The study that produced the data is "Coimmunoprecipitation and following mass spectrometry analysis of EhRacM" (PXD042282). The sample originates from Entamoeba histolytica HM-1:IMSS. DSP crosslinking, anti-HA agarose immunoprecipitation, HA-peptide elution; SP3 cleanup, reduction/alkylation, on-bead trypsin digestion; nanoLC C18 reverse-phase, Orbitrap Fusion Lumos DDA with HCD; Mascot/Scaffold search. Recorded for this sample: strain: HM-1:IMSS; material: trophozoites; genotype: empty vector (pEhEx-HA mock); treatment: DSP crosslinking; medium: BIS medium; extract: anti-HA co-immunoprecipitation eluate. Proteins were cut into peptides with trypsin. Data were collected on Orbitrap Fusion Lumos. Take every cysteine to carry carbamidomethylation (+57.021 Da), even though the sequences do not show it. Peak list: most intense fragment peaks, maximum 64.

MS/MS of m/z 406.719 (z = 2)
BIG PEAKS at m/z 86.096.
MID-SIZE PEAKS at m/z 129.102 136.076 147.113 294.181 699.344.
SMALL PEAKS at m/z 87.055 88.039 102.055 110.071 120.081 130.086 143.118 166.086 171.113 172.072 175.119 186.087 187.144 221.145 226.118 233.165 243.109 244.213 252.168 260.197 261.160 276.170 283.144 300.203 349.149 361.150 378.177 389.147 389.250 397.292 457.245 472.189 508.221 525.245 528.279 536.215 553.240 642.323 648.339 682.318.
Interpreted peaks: y1 +K 147.113, y2 +F 294.181, y3 +Y 457.245, y4 +A 528.279, y5 +N 642.323, y6 +G 699.344, b2 +IG 171.113, y1-H2O 129.102, y1-NH3 130.086, y2-H2O 276.170, y6-NH3 682.318, a2 143.118, int. GN 172.072, int. NA 186.087, int. GNA 243.109, int. NAY 349.149, imm L/I 86.096, imm N 87.055, imm F 120.081, imm Y 136.076
Ranked matches: {"IGNAYFK": 0.99}
Modified residues: none | Elemental formula: C39H57N9O10 | Calculated mass: 811.4228 Da | Intensity explained: 81% | Backbone bonds with an ion: 6 of 6 | Source protein: TPR repeat protein (EHI_023300, C4LUP1) | Position in protein: 325-331 | Measured neutral mass: 811.423 Da | Stretches of unproven order: none